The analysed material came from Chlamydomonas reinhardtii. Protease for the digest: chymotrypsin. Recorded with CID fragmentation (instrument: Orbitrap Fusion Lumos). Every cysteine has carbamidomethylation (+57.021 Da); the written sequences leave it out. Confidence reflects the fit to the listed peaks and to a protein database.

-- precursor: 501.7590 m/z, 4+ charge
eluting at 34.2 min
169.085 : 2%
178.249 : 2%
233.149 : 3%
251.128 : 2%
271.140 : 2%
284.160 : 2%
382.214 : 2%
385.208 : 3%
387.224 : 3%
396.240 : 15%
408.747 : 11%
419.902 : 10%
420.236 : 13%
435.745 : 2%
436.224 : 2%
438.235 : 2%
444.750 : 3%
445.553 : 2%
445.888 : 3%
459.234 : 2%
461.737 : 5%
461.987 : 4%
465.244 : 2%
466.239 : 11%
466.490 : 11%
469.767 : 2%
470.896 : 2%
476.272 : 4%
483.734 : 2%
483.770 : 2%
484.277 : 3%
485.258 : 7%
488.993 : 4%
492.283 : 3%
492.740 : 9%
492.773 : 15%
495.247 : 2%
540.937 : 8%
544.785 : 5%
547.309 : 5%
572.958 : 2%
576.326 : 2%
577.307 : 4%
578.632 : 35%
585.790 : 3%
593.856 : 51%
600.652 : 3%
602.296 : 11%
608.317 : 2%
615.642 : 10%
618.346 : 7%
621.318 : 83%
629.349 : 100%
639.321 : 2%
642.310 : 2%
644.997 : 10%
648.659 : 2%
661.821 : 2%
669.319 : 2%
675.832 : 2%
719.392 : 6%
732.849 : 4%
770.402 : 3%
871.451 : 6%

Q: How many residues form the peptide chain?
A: 17 residues in total.

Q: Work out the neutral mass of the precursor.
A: The neutral mass is 2003.007 Da, from (m/z − 1.00728) × 4.

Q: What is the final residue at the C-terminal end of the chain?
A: Asparagine (N)

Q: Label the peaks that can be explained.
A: b3 at 271.140, y15++++ at 466.239, y15++++ 13C at 466.490, y13+++ at 540.937, y9++ at 544.785, y14+++ at 578.632, y10++ at 602.296, y15+++ at 621.318, y16+++ at 644.997, y11++ at 675.832, y12++ at 732.849

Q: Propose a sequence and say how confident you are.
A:
- AAQIRNFDDENLIDKKN (confidence 99%)